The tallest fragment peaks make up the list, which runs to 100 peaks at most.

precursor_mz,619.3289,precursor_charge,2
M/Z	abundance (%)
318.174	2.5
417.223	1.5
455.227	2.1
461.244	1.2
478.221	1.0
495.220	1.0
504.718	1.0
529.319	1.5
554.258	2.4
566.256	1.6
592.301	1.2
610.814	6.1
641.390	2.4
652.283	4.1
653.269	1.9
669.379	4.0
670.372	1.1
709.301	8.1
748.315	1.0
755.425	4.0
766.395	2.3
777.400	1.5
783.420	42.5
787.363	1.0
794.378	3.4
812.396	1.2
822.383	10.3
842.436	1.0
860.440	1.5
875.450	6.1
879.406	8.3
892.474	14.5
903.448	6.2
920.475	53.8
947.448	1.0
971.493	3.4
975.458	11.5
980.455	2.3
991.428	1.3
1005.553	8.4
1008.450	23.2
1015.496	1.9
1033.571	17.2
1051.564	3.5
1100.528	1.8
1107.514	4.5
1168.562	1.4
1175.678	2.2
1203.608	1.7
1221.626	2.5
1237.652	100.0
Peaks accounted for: 318.174: y2 +LW; 455.227: y3 +H; 669.379: b5; 783.420: b6 +N; 920.475: b7 +H; 1033.571: b8 +L; 766.395: b6-17; 903.448: b7-17; 641.390: a5; 755.425: a6; 892.474: a7; 1005.553: a8; 610.814: precursor-17(2+); 1237.652: precursor; 670.372: b5 M+1
Best candidate: RVWNLNHLW, probability 0.99
Modifications: none | Chemical formula: C59H84N18O12 | Mass error: -6.8 ppm | Explained intensity: 68% | Bond coverage: 4 of 8 | Organism: Homo sapiens | Measured neutral mass: 1236.643 Da

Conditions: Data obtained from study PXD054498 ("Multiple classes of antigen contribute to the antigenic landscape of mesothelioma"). Sample source (organism): Homo sapiens. The peptides under study were measured in the absence of a protease digestion step. Data acquired on Bruker Daltonics timsTOF series.